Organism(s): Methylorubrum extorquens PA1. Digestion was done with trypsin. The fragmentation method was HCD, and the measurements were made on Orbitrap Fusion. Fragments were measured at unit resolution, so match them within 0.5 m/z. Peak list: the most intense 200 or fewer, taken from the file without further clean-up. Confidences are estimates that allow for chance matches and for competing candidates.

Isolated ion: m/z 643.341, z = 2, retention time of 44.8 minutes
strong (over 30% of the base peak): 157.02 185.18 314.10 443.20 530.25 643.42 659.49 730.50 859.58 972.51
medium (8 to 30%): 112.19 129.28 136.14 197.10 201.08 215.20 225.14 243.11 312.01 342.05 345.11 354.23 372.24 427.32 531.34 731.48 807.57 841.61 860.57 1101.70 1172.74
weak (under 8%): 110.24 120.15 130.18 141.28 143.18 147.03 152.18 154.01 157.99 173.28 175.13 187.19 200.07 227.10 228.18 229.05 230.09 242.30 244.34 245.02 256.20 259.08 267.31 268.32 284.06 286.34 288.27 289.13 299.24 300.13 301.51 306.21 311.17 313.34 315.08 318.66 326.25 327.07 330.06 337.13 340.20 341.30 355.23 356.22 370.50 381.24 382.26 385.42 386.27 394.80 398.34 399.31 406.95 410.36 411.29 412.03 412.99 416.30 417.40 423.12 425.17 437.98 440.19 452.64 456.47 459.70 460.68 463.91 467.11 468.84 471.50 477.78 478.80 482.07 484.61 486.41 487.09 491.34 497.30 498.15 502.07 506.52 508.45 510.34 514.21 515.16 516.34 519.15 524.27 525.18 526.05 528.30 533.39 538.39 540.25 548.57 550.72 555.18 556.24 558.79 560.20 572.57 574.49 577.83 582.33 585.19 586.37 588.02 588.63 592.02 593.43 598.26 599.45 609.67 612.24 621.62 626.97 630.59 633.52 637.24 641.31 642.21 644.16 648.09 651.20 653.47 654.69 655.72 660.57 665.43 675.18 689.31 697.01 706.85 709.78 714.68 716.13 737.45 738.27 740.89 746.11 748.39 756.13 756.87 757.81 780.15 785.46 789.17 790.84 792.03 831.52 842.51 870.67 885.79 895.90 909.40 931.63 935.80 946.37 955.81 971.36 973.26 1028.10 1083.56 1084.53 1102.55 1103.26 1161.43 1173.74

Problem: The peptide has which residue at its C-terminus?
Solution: R, arginine.

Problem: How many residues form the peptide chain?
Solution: 12 amino acid residues.

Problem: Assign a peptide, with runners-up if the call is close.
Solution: IAELEAENAGLR
Match probability: 99%

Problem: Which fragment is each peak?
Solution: 157.02 (a2 or y1-H2O), 175.13 (y1), 185.18 (b2), 288.27 (y2), 314.10 (b3), 345.11 (y3), 416.30 (y4), 427.32 (b4), 530.25 (y5), 531.34 (y5 M+1), 659.49 (y6), 660.57 (y6 M+1), 730.50 (y7), 731.48 (y7 M+1), 841.61 (y8-H2O), 859.58 (y8), 860.57 (y8 M+1), 972.51 (y9), 1101.70 (y10), 1102.55 (y10 M+1), 1172.74 (y11), 1173.74 (y11 M+1)